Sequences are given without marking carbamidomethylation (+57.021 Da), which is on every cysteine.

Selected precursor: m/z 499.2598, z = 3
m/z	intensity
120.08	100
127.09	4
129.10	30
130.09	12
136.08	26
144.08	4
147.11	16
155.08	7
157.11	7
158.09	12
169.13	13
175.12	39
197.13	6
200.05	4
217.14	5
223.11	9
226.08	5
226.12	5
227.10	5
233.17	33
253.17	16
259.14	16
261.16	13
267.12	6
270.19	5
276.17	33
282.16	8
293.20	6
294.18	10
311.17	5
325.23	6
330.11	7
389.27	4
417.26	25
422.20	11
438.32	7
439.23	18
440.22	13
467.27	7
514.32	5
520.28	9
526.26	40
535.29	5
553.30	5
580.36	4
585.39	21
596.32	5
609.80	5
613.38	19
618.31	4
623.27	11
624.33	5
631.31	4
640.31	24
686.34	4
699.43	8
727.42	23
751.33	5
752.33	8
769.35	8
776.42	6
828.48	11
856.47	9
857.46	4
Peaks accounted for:
120.08 imm(F)
136.08 imm(Y)
157.11 y1-H2O
158.09 y1-NH3
169.13 internal PV-CO
175.12 y1
197.13 internal PV
233.17 a2
259.14 y2-NH3
261.16 b2
270.19 internal IR
276.17 y2
311.17 internal PVN
389.27 a3
417.26 b3
422.20 y3-NH3
439.23 y3
440.22 internal PVNE
467.27 internal RPVN
514.32 b4
526.26 y4
585.39 a5
609.80 y10-NH3++
613.38 b5
618.31 y10++
640.31 y5
699.43 a6
727.42 b6
751.33 y6-H2O
769.35 y6
828.48 a7
856.47 b7
Candidate: FIRPVNENSYTR, 99%
Mods: none
Formula: C66H102N20O20
Calculated monoisotopic mass: 1494.7579 Da
Intensity explained: 70%
Bonds covered: 10 of 11
Protein match: L-serine dehydratase (sdaB, B4ET10)
Protein positions: 303-314
Species: Proteus mirabilis
Precursor neutral mass: 1494.758 Da
Order not fixed by the main ion series: F1-I2

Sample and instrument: Species listed for the study: Candida albicans and Proteus mirabilis HI4320. The sample: strain: HI4320; medium: KBM cell culture medium; treatment: none (unconditioned medium); time: 5 h. Proteolysis: trypsin. MS instrument: Q Exactive HF.